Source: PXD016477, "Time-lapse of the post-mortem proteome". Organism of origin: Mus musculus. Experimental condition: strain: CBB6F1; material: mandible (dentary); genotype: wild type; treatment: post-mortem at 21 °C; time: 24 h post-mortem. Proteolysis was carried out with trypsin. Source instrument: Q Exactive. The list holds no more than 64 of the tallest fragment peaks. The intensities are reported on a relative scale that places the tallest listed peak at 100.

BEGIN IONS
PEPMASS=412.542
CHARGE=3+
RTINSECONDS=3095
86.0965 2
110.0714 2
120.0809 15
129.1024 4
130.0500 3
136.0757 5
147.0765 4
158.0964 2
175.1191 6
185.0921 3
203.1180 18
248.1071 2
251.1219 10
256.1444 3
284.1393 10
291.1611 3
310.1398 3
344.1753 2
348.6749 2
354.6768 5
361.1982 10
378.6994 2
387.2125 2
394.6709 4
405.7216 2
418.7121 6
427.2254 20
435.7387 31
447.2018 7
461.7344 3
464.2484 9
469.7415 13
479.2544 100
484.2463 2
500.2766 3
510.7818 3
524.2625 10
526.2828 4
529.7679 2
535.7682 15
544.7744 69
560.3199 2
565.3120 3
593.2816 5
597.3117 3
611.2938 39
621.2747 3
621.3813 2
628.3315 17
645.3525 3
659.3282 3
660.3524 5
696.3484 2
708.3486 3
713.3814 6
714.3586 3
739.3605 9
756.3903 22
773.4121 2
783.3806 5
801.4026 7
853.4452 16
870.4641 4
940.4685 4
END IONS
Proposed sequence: FMSPQQRWR
Confidence in the match: confident
Mods: none
Formula: C55H82N18O13S
Share of listed intensity explained: 60%
Species: Mus musculus
Neutral mass: 1234.604 Da
Termini: one end was not made by the enzyme
Interpreted peaks: immonium F (120.0809); y1 (175.1191); internal SP (185.0921); a2 (251.1219); y2-NH3 (344.1753); y2 (361.1982); y5-NH3++ (378.6994); y5++ (387.2125); y6-NH3++ (427.2254); y6++ (435.7387); y7++ (479.2544); y3-NH3 (500.2766); y8-H2O++ (535.7682); y8++ (544.7744); y4-NH3 (628.3315); y4 (645.3525); y5-NH3 (756.3903); y5 (773.4121); y6-NH3 (853.4452); y6 (870.4641); y7-NH3 (940.4685)